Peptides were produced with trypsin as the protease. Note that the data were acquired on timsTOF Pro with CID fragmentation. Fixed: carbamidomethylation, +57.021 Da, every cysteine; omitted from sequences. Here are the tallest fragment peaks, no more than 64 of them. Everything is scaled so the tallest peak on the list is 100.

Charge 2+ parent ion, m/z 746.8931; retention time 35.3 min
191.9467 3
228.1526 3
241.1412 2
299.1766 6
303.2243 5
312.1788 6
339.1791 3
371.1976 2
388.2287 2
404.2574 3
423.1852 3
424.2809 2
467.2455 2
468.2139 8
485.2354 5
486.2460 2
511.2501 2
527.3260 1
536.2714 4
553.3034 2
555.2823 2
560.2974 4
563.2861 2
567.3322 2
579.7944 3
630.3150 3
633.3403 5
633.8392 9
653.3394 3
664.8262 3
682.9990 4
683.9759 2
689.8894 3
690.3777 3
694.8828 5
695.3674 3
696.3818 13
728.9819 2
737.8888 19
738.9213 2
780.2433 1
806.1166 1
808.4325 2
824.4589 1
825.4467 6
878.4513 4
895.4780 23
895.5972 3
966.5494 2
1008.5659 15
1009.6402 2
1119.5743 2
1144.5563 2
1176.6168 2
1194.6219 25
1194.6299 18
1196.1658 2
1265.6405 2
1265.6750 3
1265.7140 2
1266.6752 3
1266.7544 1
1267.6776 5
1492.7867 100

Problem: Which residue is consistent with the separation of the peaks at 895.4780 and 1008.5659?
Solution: That is a gap of 113.0879, so it matches leucine or isoleucine (L/I) (residue mass 113.0841).

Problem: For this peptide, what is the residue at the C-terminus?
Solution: Arginine (R).

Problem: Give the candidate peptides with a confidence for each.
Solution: NLAGEIAQEYTKR 99%

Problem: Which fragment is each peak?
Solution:
299.1766  b3
371.1976  int. LAGE
404.2574  y3
468.2139  b5-17
485.2354  b5
560.2974  y9-18(2+)
567.3322  y4
633.3403  y11(2+)
689.8894  y12(2+)
696.3818  y5
737.8888  precursor-18(2+)
878.4513  y7-17
895.4780  y7
1008.5659  y8
1119.5743  y9-18
1176.6168  y10-18
1194.6219  y10
1265.6405  y11
1492.7867  precursor

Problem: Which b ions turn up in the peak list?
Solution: b3 and b5.

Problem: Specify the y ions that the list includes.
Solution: y3, y4, y5, y7, y8, y10, y11 and y12.

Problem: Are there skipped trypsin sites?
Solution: The sequence shows 1: after K12.